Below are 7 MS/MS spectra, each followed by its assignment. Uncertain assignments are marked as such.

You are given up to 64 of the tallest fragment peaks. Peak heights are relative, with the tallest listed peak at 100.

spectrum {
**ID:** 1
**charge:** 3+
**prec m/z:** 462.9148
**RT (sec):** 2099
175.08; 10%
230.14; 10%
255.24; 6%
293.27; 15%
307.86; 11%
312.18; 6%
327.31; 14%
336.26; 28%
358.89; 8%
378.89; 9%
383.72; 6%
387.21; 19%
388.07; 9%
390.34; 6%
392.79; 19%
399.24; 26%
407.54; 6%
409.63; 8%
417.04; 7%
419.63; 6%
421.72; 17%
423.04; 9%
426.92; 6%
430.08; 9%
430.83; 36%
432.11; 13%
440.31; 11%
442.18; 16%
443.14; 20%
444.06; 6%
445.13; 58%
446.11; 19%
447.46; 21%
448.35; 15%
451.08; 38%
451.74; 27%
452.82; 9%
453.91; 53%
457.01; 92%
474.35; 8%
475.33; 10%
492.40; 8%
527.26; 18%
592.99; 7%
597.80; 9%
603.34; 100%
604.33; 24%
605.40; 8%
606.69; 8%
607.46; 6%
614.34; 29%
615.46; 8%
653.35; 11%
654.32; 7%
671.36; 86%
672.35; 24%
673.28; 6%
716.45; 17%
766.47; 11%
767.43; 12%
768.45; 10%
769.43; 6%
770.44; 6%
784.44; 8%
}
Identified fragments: y1 at 175.08; y5++ at 307.86; y2 at 312.18; y6++ at 336.26; b5++ at 358.89; y7-H2O++ at 383.72; b6++ at 387.21; y7++ at 392.79; y3 at 399.24; b7-H2O++ at 421.72; b7++ at 430.83; b3 at 475.33; y4 at 527.26; b10-H2O++ at 597.80; b4 at 603.34; b4 13C at 604.33; y5 at 614.34; y5 13C at 615.46; y6 at 671.36; y6 13C at 672.35; b5 at 716.45; y7-NH3 at 767.43; y7 at 784.44
Suggested sequence: [TMT6plex]-TGSQIGSQSHR 0.99
Molecular formula: C53[13C]4H96N19[15N]O20; Protein: E3 ubiquitin-protein ligase RNF149 (RNF149, Q8NC42); Peptide ends: one end was not made by the enzyme; Order taken from the database: T1-S3

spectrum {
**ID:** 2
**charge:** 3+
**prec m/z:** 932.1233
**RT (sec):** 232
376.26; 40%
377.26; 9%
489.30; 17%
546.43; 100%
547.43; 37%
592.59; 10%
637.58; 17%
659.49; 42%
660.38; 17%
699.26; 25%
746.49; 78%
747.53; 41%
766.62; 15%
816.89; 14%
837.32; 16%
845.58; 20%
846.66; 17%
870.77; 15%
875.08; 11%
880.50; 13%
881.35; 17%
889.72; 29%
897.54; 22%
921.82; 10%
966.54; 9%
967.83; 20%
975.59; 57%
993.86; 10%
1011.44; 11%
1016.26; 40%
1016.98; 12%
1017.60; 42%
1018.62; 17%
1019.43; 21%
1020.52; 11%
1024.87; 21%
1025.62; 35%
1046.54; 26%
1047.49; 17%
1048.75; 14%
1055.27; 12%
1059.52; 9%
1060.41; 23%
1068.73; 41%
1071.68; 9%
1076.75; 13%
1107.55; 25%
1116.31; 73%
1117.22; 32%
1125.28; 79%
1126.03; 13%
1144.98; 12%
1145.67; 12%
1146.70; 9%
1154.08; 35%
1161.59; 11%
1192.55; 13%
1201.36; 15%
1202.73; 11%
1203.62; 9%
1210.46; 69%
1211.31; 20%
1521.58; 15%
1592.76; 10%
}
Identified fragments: y1 at 376.26; y1 13C at 377.26; y2 at 489.30; y3 at 546.43; y3 13C at 547.43; y11++ at 637.58; y4 at 659.49; y4 13C at 660.38; b6 at 699.26; y5 at 746.49; y5 13C at 747.53; y6 at 845.58; y15++ at 875.08; b16-H2O++ at 880.50; b16++ at 889.72; y8 at 1017.60; y8 13C at 1018.62; b19++ at 1024.87; b9 at 1046.54; b9 13C at 1047.49; y18++ at 1048.75; b20-H2O++ at 1059.52; b20++ at 1068.73; b21++ at 1125.28; b22-NH3++ or b22-H2O++ at 1144.98; y9 at 1145.67; y9 13C at 1146.70; b10 at 1161.59; y10 at 1202.73; y10 13C at 1203.62; b23++ at 1210.46; b13 at 1521.58; b14 at 1592.76
Suggested sequence: AHEPTYFTVDC[Carbamidomethyl]AEAGQGDVSIGIK[TMT6plex] 0.99
Molecular formula: C119[13C]4H189N30[15N]O41S; Protein: Filamin-A (FLNA, P21333); Order taken from the database: A1-Y6, F7-V9, C11-E13, G17-D18

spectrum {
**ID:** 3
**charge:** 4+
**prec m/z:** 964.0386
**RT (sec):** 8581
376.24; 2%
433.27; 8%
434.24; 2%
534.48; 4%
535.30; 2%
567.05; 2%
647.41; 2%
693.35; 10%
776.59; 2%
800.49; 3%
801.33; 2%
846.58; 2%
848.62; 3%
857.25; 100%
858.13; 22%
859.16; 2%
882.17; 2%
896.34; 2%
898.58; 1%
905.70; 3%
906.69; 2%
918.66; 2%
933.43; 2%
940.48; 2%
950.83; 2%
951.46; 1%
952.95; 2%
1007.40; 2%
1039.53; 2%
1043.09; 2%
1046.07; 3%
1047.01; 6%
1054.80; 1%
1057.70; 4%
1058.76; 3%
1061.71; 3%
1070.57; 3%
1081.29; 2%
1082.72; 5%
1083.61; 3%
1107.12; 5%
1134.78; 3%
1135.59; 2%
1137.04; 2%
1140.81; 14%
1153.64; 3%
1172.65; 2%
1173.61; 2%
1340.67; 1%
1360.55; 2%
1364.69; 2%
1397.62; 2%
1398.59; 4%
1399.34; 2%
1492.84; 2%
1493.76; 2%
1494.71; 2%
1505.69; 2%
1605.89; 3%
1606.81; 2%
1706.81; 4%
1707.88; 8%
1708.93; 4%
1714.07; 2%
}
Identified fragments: y1 at 376.24; y2 at 433.27; y2 13C at 434.24; y3 at 534.48; y3 13C at 535.30; y4 at 647.41; y5 at 776.59; b10++ at 800.49; b11++ at 857.25; b12++ at 905.70; b15++ at 1046.07; y8 at 1057.70; y8 13C at 1058.76
Suggested sequence: [TMT6plex]-AEELVK[TMT6plex]DNELLPPPSPSLGSFDPLAELTGK[TMT6plex] with an M+2 precursor 0.85
Molecular formula: C166[13C]12H287N36[15N]3O54; Protein: TNFAIP3-interacting protein 1 (TNIP1, Q15025); Order taken from the database: A1-L10, P13-S15, P16-D22, P23-A25

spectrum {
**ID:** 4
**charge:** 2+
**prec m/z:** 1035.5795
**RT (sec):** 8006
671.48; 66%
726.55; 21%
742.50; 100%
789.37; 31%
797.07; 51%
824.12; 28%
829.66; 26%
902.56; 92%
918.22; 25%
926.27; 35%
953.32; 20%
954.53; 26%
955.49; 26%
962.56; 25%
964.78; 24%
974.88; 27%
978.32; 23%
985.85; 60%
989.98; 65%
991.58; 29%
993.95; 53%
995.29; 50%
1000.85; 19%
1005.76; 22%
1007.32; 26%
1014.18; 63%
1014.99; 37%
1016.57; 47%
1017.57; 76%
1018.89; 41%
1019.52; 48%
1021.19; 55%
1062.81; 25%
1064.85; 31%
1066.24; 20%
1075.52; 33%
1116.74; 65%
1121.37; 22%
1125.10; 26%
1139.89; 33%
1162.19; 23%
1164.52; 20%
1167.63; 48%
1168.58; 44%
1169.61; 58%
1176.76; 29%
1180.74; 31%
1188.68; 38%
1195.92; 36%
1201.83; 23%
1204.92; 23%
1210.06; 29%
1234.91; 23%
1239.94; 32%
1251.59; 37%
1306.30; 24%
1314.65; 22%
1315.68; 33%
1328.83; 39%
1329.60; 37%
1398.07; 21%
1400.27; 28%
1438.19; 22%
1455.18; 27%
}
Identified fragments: b4 at 671.48; b5 at 742.50; y7 at 902.56; b7 at 954.53; y8 at 1017.57; y9 at 1116.74; y11 at 1328.83
Suggested sequence: [TMT6plex]-VNVEAPDVN[Deamidated]LEGLGGK[TMT6plex] 0.65

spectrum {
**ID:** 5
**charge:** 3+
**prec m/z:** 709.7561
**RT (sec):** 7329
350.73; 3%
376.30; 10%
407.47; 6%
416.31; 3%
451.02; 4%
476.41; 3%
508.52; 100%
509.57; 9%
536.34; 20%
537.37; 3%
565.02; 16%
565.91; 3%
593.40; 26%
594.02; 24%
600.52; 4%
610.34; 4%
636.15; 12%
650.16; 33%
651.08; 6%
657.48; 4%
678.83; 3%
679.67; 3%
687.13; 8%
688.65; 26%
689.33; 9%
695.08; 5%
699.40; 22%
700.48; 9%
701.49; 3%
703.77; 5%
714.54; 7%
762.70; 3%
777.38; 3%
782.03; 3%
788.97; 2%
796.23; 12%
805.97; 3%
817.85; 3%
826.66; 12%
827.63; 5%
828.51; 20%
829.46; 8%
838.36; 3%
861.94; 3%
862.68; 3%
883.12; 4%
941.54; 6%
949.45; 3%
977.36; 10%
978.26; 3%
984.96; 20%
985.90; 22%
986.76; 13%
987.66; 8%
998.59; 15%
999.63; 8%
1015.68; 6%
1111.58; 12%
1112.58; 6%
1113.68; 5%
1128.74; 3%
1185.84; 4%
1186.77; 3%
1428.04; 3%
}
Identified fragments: y1 at 376.30; b3++ at 407.47; b4++ at 451.02; b5++ at 508.52; y2 at 536.34; y2 13C at 537.37; b6++ at 565.02; b7++ at 593.40; b8++ at 650.16; y9++ at 657.48; y3 at 699.40; b10++ at 796.23; y4 at 828.51; y4 13C at 829.46; y5 at 941.54; y6 at 998.59; y6 13C at 999.63; b5 at 1015.68; y7 at 1111.58; y7 13C at 1112.58; b6 at 1128.74; b7 at 1185.84; b7 13C at 1186.77; b9 at 1428.04
Suggested sequence: [TMT6plex]-K[TMT6plex]ILSDIGLEYC[Carbamidomethyl]K[TMT6plex] with an M+1 precursor 0.99
Molecular formula: C88[13C]12H167N18[15N]3O26S; Protein: Activity-dependent neuroprotector homeobox protein (ADNP, Q9H2P0); Order taken from the database: K1-L3

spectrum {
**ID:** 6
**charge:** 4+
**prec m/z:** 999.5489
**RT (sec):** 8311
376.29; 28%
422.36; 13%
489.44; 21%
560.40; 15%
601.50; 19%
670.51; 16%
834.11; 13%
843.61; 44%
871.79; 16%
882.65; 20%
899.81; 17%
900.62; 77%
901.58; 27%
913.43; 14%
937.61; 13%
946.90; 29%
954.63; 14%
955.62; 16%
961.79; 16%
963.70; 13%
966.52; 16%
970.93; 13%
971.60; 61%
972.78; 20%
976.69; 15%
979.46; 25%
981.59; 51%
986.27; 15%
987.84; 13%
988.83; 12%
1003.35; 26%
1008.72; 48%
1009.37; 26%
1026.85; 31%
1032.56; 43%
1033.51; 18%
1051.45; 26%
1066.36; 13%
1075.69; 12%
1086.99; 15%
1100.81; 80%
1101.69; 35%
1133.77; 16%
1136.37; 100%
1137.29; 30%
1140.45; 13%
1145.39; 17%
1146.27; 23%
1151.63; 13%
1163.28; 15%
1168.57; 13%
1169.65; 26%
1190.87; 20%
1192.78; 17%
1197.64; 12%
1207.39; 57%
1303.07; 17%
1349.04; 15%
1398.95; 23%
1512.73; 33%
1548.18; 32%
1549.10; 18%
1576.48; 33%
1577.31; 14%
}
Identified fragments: y1 at 376.29; y6++ at 422.36; y2 at 489.44; y3 at 560.40; y6 at 843.61; y7-H2O at 882.65; y7 at 900.62; y7 13C at 901.58; y24+++ at 946.90; y8-NH3 at 954.63; y8 at 971.60; y8 13C at 972.78; b17++ at 1100.81; b18++ at 1136.37; b10-NH3 at 1197.64; b23++ at 1398.95; b25++ at 1512.73; b26++ at 1548.18; b27++ at 1576.48
Suggested sequence: [TMT6plex]-QGFDLNVPGGEIDASLK[TMT6plex]APDVDVNIAGPDAALK[TMT6plex] with an M+1 precursor 0.85
Molecular formula: C169[13C]12H292N41[15N]3O56; Protein: Neuroblast differentiation-associated protein AHNAK (AHNAK, Q09666); Order taken from the database: Q1-G9, G10-K17, P19-V23, N24-I25, P28-A30

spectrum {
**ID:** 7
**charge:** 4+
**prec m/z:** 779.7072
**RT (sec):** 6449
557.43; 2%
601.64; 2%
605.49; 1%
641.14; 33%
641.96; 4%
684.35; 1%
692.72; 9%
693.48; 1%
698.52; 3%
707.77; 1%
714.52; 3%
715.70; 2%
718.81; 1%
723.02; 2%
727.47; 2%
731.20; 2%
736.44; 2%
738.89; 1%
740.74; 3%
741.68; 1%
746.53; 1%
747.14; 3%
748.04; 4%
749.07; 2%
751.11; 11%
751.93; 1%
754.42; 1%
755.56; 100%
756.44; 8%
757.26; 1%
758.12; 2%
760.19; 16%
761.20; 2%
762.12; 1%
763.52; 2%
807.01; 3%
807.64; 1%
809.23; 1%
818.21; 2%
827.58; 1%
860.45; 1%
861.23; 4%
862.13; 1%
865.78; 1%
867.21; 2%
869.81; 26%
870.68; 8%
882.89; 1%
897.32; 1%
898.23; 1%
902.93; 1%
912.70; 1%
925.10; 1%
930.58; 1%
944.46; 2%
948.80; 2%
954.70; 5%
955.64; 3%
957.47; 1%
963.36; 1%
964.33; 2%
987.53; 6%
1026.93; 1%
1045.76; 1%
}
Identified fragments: y8++ at 641.14; b9++ at 692.72; y4 at 698.52; b5 at 714.52; y12++ at 867.21; b13-H3PO4++ at 869.81
Suggested sequence: [TMT6plex]-SLGNILQAK[TMT6plex]PTSS[Phospho]PAK[TMT6plex]GPPQK[TMT6plex] 0.65; alternatively [TMT6plex]-SLGNILQAK[TMT6plex]PTS[Phospho]SPAK[TMT6plex]GPPQK[TMT6plex] 0.30; alternatively [TMT6plex]-SLGNILQAK[TMT6plex]PT[Phospho]SSPAK[TMT6plex]GPPQK[TMT6plex] 0.05
Positional isomers that this scan does not fully resolve.
Protein: Treacle protein (TCOF1, Q13428)

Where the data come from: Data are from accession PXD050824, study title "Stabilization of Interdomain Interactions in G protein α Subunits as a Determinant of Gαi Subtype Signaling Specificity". Origin (species): Homo sapiens. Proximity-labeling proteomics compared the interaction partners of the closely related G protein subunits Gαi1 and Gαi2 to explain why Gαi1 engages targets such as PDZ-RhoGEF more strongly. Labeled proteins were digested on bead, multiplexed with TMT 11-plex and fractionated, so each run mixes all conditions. Digestion of the proteins employed trypsin. Acquired on Orbitrap Fusion with CID. Expect fragment mass errors of up to 0.5 m/z.